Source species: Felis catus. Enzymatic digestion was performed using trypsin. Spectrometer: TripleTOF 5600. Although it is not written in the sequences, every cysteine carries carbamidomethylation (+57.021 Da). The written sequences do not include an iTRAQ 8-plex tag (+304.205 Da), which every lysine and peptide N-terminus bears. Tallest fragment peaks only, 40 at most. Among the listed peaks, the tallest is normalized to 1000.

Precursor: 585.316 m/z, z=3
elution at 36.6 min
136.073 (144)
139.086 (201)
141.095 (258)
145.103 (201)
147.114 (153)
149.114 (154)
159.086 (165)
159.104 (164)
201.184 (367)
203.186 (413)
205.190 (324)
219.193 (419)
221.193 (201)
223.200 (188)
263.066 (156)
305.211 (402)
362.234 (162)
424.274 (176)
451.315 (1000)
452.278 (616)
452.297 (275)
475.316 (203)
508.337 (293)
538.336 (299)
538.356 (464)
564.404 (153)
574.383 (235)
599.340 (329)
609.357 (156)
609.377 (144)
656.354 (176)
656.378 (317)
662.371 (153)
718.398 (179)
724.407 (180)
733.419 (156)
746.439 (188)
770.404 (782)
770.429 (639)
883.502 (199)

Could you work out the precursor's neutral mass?
Using (m/z − 1.00728) × 3, the mass is 1752.926 Da.

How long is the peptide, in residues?
10 residues.

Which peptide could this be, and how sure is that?
FFGNLM(ox)DASK
Match confidence: near certain

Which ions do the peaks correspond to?
305.211 (cleaved tag) | 451.315 (y1) | 452.278 (b1) | 538.356 (y2) | 599.340 (b2) | 609.377 (y3) | 656.378 (b3) | 724.407 (y4) | 770.404 (b4) | 883.502 (b5)

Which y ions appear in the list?
y1, y2, y3 and y4.